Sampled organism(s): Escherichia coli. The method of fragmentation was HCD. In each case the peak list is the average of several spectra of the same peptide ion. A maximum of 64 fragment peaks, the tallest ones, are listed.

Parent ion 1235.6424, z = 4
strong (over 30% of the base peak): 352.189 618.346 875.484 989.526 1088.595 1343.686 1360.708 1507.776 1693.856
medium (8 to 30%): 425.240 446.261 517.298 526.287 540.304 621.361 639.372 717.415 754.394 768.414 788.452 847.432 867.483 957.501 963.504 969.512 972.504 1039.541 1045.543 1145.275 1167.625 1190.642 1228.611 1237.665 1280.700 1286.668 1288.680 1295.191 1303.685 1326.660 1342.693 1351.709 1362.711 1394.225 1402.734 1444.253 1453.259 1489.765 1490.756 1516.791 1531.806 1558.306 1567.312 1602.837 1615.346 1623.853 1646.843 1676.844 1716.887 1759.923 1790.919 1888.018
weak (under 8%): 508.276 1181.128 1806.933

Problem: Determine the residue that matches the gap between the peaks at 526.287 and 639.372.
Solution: The residue matching the gap of 113.085 is leucine or isoleucine (L/I), residue mass 113.084.

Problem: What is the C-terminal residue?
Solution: Lysine, K.

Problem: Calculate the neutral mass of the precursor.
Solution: Multiplying (m/z − 1.00728) by 4 gives a neutral mass of 4938.540 Da.

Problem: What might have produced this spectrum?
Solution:
  LDPVTLEVTQAIHNDLKPFGATINNTTQTLWFGNTVNSAVTAIDAK (0.99)

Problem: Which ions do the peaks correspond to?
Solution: y14 (1360.708), y10 (989.526), y6 (618.346), y15 (1507.776), y11 (1088.595), y16 (1693.856), y14-17 (1343.686), y9 (875.484), y13 (1303.685), y4 (446.261), y7 (717.415), y5 (517.298), b30(2+) (1623.853), y15-17 (1490.756), b6 (639.372), y8 (788.452), b30-17(2+) (1615.346), b7 (768.414), b8 (867.483), b16 (1759.923), y14-18 (1342.693), b5 (526.287), b15 (1646.843), b27-17(2+) (1444.253), b29-18(2+) (1558.306), b17 (1888.018), b6-18 (621.361), b4 (425.240), b11 (1167.625), b31(2+) (1716.887), b14 (1531.806), y15-18 (1489.765), y13-17 (1286.668), b23(2+) (1237.665), b29(2+) (1567.312), y16(2+) (847.432), y10-17 (972.504), internal-PVTLE (540.304), b28(2+) (1516.791), y15(2+) (754.394), b12 (1280.700), b25(2+) (1351.709), b22(2+) (1181.128), b5-18 (508.276), y17 (1806.933)